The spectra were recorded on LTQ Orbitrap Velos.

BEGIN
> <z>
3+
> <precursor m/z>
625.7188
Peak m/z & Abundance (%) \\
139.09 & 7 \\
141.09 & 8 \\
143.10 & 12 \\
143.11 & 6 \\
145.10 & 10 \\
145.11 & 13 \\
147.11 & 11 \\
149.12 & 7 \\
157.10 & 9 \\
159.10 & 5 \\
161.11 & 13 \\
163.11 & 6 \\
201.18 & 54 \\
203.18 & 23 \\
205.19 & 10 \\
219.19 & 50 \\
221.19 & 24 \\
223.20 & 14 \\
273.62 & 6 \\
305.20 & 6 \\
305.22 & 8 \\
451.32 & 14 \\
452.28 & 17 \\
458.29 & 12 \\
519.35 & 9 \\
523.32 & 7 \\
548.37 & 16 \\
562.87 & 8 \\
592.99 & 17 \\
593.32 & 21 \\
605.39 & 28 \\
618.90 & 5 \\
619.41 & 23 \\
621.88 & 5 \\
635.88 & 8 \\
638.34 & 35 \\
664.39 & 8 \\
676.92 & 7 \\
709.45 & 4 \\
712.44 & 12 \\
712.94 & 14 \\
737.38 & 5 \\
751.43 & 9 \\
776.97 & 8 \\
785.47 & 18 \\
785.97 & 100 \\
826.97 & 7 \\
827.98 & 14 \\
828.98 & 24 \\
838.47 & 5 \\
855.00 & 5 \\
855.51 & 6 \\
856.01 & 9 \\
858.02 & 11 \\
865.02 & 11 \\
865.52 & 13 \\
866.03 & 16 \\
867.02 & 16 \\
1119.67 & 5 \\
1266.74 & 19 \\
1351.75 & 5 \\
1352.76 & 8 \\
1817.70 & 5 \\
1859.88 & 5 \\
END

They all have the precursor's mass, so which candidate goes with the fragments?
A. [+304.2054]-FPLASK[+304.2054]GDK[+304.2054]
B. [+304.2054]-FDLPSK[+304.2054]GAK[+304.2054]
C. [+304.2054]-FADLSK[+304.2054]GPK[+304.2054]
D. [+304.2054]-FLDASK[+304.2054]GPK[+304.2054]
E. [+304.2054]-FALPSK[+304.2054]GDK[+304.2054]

Answer: C ([+304.2054]-FADLSK[+304.2054]GPK[+304.2054]).

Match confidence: 99%
Identified fragments: 305.22 (cleaved tag) | 451.32 (y1) | 452.28 (b1) | 519.35 (y4^2) | 523.32 (b2) | 548.37 (y2) | 562.87 (y5^2) | 605.39 (y3) | 619.41 (y6^2) | 635.88 (b6^2) | 638.34 (b3) | 664.39 (b7^2) | 676.92 (y7^2) | 712.44 (y8^2) | 712.94 (y8^2+i) | 751.43 (b4) | 838.47 (b5)